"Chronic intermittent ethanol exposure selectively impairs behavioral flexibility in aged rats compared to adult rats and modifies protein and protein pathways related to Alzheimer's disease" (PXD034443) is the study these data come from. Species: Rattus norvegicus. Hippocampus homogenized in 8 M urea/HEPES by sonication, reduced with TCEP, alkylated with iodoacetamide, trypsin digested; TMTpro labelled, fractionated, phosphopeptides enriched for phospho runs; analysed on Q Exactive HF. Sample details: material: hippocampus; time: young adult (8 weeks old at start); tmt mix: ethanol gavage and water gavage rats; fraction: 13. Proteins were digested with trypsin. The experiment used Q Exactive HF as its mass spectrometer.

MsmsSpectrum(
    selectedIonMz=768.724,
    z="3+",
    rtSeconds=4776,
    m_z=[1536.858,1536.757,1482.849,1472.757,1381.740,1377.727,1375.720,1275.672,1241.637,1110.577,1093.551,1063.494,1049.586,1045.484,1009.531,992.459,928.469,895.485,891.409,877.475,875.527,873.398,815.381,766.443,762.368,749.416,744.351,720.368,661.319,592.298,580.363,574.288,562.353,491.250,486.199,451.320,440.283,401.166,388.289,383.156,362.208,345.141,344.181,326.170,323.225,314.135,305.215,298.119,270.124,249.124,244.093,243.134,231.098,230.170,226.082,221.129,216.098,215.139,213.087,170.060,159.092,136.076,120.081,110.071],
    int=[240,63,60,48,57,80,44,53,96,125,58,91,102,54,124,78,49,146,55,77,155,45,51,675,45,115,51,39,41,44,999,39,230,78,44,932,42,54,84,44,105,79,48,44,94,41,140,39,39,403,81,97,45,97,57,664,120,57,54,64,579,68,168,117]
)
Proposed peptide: TFLETSTETALTNEWEK[TMTpro] (99%)
Elemental formula: C96[13C]7H159N21[15N]2O36 | Monoisotopic mass: 2303.1494 Da | Share of listed intensity explained: 77% | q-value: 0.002 | Neutral mass: 2303.150 Da | Order taken from the database: T1-F2, S6-L11
Matched peaks: 120.081 -> imm F, 159.092 -> imm W, 213.087 -> int ET-H2O, 215.139 -> int LT, 216.098 -> int TN, 221.129 -> a2, 226.082 -> int NE-H2O, 231.098 -> int ET, 243.134 -> int LE, 244.093 -> int NE, 249.124 -> b2, 305.215 -> intact tag, 326.170 -> int LET-H2O, 344.181 -> int LET, 345.141 -> int TNE, 362.208 -> b3, 451.320 -> y1, 491.250 -> b4, 562.353 -> y2-H2O, 574.288 -> b5-H2O, 580.363 -> y2, 592.298 -> b5, 661.319 -> b6-H2O, 749.416 -> y3-NH3, 762.368 -> b7-H2O, 766.443 -> y3, 877.475 -> y4-H2O, 891.409 -> b8-H2O, 895.485 -> y4, 992.459 -> b9-H2O, 1009.531 -> y5, 1063.494 -> b10-H2O, 1093.551 -> y6-NH3, 1110.577 -> y6, 1377.727 -> y9-H2O